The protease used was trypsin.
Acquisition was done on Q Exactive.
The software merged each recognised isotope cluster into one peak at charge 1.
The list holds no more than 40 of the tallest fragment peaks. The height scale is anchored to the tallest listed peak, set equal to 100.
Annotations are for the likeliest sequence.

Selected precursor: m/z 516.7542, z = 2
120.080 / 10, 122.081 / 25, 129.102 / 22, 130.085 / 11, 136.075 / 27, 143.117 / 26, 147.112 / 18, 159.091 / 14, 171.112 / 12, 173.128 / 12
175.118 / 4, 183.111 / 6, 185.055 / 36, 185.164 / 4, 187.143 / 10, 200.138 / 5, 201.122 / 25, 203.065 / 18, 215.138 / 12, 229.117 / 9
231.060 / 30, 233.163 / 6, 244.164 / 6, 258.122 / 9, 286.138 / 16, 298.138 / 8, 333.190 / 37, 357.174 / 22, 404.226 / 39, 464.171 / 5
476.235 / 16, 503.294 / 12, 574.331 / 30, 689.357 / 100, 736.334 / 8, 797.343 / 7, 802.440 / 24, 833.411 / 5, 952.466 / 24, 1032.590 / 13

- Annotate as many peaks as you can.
  147.112 is y1 +K | 333.190 is y2 +W | 404.226 is y3 +A | 503.294 is y4 +V | 574.331 is y5 +A | 689.357 is y6 +D | 802.440 is y7 +I | 231.060 is b2 +DD | 129.102 is y1-H2O | 130.085 is y1-NH3 | 203.065 is a2 | 143.117 is internal AV-CO | 171.112 is internal AV | 201.122 is internal DI-CO | 229.117 is internal DI | 258.122 is internal AW | 286.138 is internal DAV | 357.174 is internal DAVA | 159.091 is Imm-W

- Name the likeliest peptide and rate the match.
  DDIDAVAWK 99%

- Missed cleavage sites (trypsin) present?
  Zero missed sites.

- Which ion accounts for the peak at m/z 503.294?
  That peak, m/z 503.294, is y4: the last 4 residues (VAWK), charge 1+.

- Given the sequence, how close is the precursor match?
  With a calculated m/z of 516.7535, the error comes to +1.4 ppm.